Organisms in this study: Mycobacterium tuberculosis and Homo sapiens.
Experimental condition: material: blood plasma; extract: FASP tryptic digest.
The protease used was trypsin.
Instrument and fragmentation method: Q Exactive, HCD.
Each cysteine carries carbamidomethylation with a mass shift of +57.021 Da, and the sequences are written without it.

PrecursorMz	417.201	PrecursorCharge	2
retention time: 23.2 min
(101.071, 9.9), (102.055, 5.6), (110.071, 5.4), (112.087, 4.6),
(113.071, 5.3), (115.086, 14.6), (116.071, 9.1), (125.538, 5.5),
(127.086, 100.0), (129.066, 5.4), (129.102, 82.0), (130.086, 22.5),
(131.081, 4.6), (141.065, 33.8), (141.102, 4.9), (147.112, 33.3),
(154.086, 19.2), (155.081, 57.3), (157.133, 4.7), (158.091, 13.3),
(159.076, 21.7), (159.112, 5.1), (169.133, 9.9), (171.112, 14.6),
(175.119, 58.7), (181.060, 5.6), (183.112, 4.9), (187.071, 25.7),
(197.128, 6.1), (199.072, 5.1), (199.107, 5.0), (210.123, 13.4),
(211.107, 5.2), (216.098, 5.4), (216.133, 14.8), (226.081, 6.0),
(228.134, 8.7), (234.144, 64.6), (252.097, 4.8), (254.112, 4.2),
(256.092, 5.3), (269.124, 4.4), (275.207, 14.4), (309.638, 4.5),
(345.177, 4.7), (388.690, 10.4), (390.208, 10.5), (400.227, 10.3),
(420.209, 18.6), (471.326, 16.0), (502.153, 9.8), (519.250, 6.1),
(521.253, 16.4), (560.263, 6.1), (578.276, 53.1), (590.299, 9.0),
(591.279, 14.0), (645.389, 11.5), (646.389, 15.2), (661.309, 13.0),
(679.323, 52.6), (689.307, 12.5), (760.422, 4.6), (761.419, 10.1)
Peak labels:
147.112	y1 +K
234.144	y2 +S
420.209	y4 +GE
521.253	y5 +T
578.276	y6 +G
679.323	y7 +T
388.690	y8^2 +P
155.081	b2 +GP
129.102	y1-H2O
130.086	y1-NH3
216.133	y2-H2O
345.177	y3-H2O
560.263	y6-H2O
661.309	y7-H2O
127.086	a2
228.134	a3
131.081	TG-CO internal
141.065	TG-H2O internal
159.076	TG internal
171.112	PT-CO internal
187.071	GE internal
199.107	PT internal
216.098	GTG internal
102.055	imm(E)
Assignment: GPTGTGESK (very strong)
PTMs: none
Elemental formula: C33H56N10O15
Explained intensity: 63%
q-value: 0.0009
Precursor neutral mass: 832.387 Da